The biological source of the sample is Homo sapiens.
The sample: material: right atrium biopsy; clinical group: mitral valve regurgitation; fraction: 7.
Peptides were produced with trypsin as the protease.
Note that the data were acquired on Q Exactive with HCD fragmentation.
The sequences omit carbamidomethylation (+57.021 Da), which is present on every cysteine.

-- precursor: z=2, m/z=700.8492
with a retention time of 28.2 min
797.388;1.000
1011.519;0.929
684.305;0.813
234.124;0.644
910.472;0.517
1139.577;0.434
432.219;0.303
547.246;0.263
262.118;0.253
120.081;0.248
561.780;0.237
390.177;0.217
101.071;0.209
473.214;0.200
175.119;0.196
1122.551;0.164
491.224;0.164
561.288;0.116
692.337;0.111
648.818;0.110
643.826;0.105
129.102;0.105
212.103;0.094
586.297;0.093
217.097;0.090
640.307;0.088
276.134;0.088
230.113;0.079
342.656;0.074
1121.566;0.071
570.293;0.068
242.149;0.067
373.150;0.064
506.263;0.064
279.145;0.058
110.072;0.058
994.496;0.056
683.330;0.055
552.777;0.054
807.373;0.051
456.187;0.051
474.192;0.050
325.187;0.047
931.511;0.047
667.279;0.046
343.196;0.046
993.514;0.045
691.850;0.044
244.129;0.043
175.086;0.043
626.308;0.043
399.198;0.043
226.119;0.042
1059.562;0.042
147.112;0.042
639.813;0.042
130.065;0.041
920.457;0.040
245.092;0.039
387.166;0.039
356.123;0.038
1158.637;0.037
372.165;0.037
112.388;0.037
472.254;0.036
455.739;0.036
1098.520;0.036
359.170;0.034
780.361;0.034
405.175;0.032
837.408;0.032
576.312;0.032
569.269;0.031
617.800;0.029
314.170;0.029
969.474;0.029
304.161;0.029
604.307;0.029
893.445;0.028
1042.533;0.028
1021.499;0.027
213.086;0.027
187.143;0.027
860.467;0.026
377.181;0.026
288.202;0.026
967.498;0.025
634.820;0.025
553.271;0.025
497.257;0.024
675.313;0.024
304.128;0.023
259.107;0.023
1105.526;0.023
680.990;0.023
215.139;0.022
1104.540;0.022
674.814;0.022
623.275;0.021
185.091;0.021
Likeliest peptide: NFQTILHDQER
Chance of being right: 0.99
Also possible: none
Formula: C60H93N19O20 | Calculated mass: 1399.6844 Da | Precursor mass error: -0.4 ppm | Share of listed intensity explained: 81% | Backbone bonds with an ion: 10 of 10 | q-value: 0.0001 | From protein: Protein phosphatase 1 regulatory subunit 3A (PPP1R3A, Q16821) | Taxon: Homo sapiens
Peak identities: 797.39 y6 | 1011.52 y8 | 684.31 y5 | 234.12 a2 | 910.47 y7 | 1139.58 y9 | 432.22 y3 | 547.25 y4 | 262.12 b2 | 120.08 imm(F) | 561.78 y9-NH3^2+ | 390.18 b3 | 101.07 imm(Q) | 473.21 b4-H2O | 175.12 y1 | 1122.55 y9-NH3 | 491.22 b4 | 561.29 y9-H2O^2+ | 692.34 parent-NH3^2+ | 643.83 y10^2+ | 212.10 int. QT-H2O | 586.30 b5-H2O | 276.13 int. FQ | 230.11 int. QT | 342.66 y5^2+ | 1121.57 y9-H2O | 570.29 y9^2+ | 373.15 b3-NH3 | 506.26 y8^2+ | 110.07 imm(H) | 994.50 y8-NH3 | 667.28 y5-NH3 | 993.51 y8-H2O | 691.85 parent-H2O^2+ | 399.20 y6^2+ | 245.09 b2-NH3 | 372.17 b3-H2O | 455.74 y7^2+ | 359.17 int. FQT-H2O | 780.36 y6-NH3 | 576.31 a5 | 969.47 b8 | 304.16 y2 | 604.31 b5 | 893.45 y7-NH3 | 187.14 int. TI-CO | 377.18 int. FQT | 634.82 y10-H2O^2+ | 497.26 y8-H2O^2+ | 215.14 int. TI
Further peaks fit a co-eluting peptide: DKVQAGDVITIDK (2+, m/z 701.38): 147.11 y1 | 244.13 b2 | 343.20 b3 | 860.47 y8 | 931.51 y9 | 1059.56 y10 | 1158.64 y11